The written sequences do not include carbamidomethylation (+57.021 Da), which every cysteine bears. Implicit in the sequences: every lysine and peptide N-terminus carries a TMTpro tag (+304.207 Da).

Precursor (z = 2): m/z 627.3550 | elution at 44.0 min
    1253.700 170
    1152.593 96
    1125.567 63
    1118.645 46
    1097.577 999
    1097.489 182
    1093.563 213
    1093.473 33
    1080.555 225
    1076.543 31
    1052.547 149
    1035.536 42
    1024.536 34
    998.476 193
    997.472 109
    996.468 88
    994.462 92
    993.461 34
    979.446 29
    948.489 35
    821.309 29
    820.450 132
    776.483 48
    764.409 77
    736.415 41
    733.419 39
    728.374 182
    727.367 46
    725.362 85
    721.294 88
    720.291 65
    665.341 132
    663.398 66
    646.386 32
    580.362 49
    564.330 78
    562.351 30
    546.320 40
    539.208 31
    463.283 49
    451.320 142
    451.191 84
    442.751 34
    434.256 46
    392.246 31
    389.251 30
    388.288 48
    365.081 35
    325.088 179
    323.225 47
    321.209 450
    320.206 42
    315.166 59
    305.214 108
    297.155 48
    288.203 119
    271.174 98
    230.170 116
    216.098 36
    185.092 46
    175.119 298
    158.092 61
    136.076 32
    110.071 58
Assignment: ESSGVTTLR, 99%
Mods: only the fixed ones
Calculated monoisotopic mass: 1252.6948 Da
Matched intensity: 22%
Bond coverage: 8 of 8
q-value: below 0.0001
Source protein: Solute carrier family 53 member 1 (Xpr1, Q9Z0U0)
Protein's organism: Mus musculus
Observed mass: 1252.695 Da
Marked peaks:
| m/z | ion |
|---|---|
| 158.092 | y1-NH3 |
| 175.119 | y1 |
| 271.174 | y2-NH3 |
| 288.203 | y2 |
| 305.214 | tag ion |
| 389.251 | y3 |
| 434.256 | b1 |
| 646.386 | y6 |
| 665.341 | b4 |
| 733.419 | y7 |
| 736.415 | a5 |
| 764.409 | b5 |
| 820.450 | y8 |
| 948.489 | b7-H2O |
| 1253.700 | precursor |

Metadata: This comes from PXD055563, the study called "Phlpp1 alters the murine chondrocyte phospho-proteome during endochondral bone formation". Organism of origin: Mus musculus. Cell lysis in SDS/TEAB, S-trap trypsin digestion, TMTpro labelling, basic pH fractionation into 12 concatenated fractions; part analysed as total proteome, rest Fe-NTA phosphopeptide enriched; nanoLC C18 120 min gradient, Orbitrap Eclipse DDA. Experimental condition: material: chondrocytes; extract: total protein (unenriched); fraction: 06. The digesting enzyme was trypsin.